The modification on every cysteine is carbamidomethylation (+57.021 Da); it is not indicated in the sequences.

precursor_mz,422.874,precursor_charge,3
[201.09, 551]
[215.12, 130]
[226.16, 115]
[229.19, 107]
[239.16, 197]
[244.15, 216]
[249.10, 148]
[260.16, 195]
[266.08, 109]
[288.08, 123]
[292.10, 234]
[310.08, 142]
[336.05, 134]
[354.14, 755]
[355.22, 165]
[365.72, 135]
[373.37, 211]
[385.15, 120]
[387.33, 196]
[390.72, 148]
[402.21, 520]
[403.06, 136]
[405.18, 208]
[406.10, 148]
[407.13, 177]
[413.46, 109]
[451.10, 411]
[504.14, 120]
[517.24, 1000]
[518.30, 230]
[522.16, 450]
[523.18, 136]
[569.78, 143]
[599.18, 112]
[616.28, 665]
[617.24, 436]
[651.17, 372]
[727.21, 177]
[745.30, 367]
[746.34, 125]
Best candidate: HTDPAEVDNIR, probability 0.99
Modified residues: none | Share of listed intensity explained: 62% | Bond coverage: 8 of 10 | From protein: Blue-light photoreceptor (pfyP, O34627) | Location: 69-79 | Protein's organism: Bacillus subtilis | Order not shown by the fragments: H1-T2, I10-R11
Assigned peaks:
b4++: 226.16
b2: 239.16
y2: 288.08
b3-H2O: 336.05
b3: 354.14
b3 M+1: 355.22
y6++: 373.37
y3-NH3: 385.15
y3: 402.21
y3 M+1: 403.06
b4: 451.10
b5-H2O: 504.14
y4: 517.24
y4 M+1: 518.30
b5: 522.16
b5 M+1: 523.18
y5: 616.28
b6: 651.17
y6: 745.30
y6 M+1: 746.34

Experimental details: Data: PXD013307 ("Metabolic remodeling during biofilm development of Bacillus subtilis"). The origin of the sample is Bacillus subtilis subsp. subtilis NCIB 3610 = ATCC 6051 = DSM 10. Proteolytic enzyme: trypsin. Dissociation method: HCD. Fragment m/z values are accurate only to about 0.5.